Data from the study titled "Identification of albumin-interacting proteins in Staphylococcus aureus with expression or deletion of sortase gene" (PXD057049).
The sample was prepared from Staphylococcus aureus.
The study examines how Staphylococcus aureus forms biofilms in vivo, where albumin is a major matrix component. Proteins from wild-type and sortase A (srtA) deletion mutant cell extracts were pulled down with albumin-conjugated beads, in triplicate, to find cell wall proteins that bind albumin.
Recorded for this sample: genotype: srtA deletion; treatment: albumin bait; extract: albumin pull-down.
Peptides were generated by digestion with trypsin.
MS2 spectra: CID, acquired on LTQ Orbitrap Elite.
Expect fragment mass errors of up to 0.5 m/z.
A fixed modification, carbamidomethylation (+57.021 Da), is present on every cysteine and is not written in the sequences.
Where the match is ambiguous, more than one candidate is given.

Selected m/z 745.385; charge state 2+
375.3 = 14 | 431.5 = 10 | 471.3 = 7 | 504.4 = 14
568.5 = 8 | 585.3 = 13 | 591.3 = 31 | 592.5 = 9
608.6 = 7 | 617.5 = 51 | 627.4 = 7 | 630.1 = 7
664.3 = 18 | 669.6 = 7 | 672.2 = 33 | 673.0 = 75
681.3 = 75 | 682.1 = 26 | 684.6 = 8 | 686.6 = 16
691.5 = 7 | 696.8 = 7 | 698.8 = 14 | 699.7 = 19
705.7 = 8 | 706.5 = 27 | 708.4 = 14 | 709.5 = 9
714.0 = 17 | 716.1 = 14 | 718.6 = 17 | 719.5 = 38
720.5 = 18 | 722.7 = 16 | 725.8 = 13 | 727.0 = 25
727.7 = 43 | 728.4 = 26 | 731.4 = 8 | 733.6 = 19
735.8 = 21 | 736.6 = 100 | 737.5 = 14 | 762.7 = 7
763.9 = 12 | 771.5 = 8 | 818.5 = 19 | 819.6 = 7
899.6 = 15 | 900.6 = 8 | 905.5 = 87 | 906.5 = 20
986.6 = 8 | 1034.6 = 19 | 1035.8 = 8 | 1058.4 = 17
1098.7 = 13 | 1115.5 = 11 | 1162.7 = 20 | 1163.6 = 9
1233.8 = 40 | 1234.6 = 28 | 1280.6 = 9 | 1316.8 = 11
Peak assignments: {"y3 +AER": 375.3, "y4 +E": 504.4, "y5 +S": 591.3, "y6 +K": 719.5, "y7 +V": 818.5, "y8 +S": 905.5, "y9 +E": 1034.6, "y10 +Q": 1162.7, "y11 +A": 1233.8, "y11++": 617.5, "y12++ +Q": 681.3, "b5": 585.3, "b7 +SV": 771.5, "b8 +K": 899.6, "b9 +S": 986.6, "b10 +E": 1115.5, "b5-NH3": 568.5, "b10-NH3": 1098.7, "precursor-H2O++": 736.6, "y5 isotope": 592.5, "y6 isotope": 720.5, "y7 isotope": 819.6, "b8 isotope": 900.6, "y8 isotope": 906.5, "y9 isotope": 1035.8, "y10 isotope": 1163.6, "y11 isotope": 1234.6}
Proposed peptide: KQAQESVKSEAER, probability 0.99
Modifications: none | Formula: C60H104N20O24 | Calculated mass: 1488.7532 Da | Intensity explained: 53% | Source protein: Small ribosomal subunit protein uS2 (rpsB, P66543) | Measured neutral mass: 1488.755 Da